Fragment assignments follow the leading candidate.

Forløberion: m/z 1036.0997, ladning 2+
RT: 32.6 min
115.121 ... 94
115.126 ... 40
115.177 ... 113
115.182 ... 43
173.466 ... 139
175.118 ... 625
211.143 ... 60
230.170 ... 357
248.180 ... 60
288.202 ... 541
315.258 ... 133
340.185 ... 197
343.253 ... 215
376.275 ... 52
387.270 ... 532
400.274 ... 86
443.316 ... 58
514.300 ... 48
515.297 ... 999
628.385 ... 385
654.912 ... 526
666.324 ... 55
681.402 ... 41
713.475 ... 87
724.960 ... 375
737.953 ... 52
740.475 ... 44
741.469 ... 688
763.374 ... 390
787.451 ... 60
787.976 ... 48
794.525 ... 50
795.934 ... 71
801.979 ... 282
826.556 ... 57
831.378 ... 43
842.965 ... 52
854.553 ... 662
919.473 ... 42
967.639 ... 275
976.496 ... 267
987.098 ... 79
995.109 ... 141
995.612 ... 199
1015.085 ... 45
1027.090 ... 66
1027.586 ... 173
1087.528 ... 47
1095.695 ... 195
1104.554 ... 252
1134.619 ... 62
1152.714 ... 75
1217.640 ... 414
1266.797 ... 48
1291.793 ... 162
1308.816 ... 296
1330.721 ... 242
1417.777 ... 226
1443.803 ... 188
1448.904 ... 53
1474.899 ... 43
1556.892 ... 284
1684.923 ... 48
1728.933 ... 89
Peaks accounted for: b3 at 515.297 | b5 at 741.469 | b6 at 854.553 | y1 at 175.118 | y2 at 288.202 | y3 at 387.270 | b10++ at 654.912 | y10 at 1217.640 | y6 at 763.374 | b4 at 628.385 | whole tag at 230.170 | b10 at 1308.816 | b7 at 967.639 | y8 at 976.496 | y9 at 1104.554 | y11 at 1330.721 | b1 at 343.253 | b8 at 1095.695 | y12 at 1443.803 | precursor-NH3++ at 1027.586 | b10-NH3 at 1291.793 | a1 at 315.258 | y15 at 1728.933 | a5 at 713.475 | b2 at 400.274 | b9 at 1152.714 | precursor-H2O++ at 1027.090 | a6 at 826.556 | y5 at 666.324 | b13++ at 842.965 | b13 at 1684.923 | y9-NH3 at 1087.528 | y7 at 919.473
Matches: {"[TMT6plex]-LGDILILQGRPC[Trioxidation]QVIR": "probable"}
PTMs: a TMT 6/10/11-plex tag on the N-terminus and trioxidation on C12; Monoisotopic mass: 2070.1822 Da; Explained intensity: 75%; Bond coverage: 14 of 15; Source protein: Putative woronin body protein (CTHT_0014000, G0S1L2); Species: Chaetomium thermophilum; Measured neutral mass: 2070.185 Da; Order not fixed by the main ion series: C12-Q13

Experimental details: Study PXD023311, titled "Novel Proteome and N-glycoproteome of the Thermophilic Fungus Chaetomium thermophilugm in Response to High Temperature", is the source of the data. Species sampled: Thermochaetoides thermophila. Conditions of this sample: strain: CGMCC 3.17990; material: mycelium; medium: CCM medium; time: 3 days growth; temperature: 30, 50 and 55 °C mixed in one TMT set; fraction: 7. Cleavage enzyme: trypsin. Fragmentation by HCD; spectra measured on Q Exactive Plus.